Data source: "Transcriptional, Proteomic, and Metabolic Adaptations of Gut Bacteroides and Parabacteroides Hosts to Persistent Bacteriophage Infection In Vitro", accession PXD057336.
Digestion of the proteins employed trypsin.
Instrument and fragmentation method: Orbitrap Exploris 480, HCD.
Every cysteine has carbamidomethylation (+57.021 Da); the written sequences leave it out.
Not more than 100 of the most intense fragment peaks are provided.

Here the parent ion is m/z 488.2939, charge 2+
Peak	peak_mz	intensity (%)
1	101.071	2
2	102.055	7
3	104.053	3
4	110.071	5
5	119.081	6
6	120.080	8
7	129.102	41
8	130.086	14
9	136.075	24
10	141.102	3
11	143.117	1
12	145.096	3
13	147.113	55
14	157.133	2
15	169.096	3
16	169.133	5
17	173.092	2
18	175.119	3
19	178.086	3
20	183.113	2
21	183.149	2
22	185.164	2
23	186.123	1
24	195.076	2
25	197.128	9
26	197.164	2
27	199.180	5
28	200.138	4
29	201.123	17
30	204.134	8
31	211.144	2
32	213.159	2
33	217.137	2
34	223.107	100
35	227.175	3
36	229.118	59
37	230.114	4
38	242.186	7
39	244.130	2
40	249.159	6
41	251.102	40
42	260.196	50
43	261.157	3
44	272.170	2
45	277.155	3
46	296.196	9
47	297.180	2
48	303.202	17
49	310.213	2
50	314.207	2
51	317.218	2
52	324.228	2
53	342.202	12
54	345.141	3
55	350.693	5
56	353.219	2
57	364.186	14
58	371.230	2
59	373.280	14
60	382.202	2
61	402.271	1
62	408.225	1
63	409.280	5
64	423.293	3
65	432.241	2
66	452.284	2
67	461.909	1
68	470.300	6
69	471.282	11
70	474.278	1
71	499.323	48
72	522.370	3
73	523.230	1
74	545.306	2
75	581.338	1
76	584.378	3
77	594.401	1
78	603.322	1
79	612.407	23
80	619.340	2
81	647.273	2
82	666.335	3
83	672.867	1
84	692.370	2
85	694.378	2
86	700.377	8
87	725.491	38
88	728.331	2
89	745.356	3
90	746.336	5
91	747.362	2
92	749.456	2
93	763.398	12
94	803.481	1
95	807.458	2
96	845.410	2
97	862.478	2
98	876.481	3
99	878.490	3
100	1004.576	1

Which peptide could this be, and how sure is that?
SYLLPVVGK, 90%

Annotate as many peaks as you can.
a2: 223.107
y1: 147.113
y5: 499.323
y1-H2O: 129.102
b2: 251.102
y7: 725.491
immonium Y: 136.075
y6: 612.407
y3: 303.202
b3: 364.186
y1-NH3: 130.086
internal PV: 197.128
internal PVV: 296.196
y2: 204.134
internal YL-CO: 249.159
internal LL-CO: 199.180
internal PV-CO: 169.133
internal LPVV: 409.280
internal LL: 227.175
internal YL: 277.155
internal LLPV: 423.293
internal LPV: 310.213
internal LP: 211.144
internal LLP: 324.228
internal PVVG: 353.219
internal LP-CO: 183.149
y4: 402.271
y2-H2O: 186.123
Looks chimeric with: TQDIKLPSFDGLK, 3+, precursor 487.94. Ions: b2 230.114, y2 260.196, y3 317.218, b3 345.141, y7 763.398, y8 876.481, y9 1004.576